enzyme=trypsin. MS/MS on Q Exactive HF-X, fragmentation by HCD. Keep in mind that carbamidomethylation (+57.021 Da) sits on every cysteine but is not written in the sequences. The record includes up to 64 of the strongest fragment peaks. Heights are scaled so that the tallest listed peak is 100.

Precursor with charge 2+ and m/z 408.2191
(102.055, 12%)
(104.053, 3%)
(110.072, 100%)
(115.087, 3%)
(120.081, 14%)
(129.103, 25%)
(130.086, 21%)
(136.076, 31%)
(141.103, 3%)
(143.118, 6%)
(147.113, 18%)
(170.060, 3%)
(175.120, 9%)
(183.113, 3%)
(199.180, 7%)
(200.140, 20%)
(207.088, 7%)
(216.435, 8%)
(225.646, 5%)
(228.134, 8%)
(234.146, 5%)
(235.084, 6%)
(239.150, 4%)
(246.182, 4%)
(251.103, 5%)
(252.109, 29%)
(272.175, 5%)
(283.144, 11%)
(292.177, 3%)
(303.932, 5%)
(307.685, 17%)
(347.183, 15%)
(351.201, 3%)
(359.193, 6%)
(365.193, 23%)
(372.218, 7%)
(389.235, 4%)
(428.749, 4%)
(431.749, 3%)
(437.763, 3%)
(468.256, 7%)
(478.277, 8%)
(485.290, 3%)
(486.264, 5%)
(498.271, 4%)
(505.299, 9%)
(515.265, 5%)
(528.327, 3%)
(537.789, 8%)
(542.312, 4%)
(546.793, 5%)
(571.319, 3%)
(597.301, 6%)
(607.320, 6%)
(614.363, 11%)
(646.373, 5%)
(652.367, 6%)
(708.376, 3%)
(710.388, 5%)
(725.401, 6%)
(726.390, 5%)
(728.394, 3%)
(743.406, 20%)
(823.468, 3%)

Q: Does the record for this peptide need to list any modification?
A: No.

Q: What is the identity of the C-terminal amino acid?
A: That is lysine (K).

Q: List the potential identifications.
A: YFATVSK, 95%

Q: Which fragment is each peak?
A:
- immonium Y, 136.076
- y1-H2O, 129.103
- y1-NH3, 130.086
- y1, 147.113
- immonium F, 120.081
- a2, 283.144
- y5, 505.299
- y6, 652.367
- y2, 234.146
Probably mixed in: HNLIEVRPDK/3 at m/z 407.56, with b2 252.109, y3 359.193, b3 365.193, b4 478.277, b5 607.320, y5 614.363, y6 743.406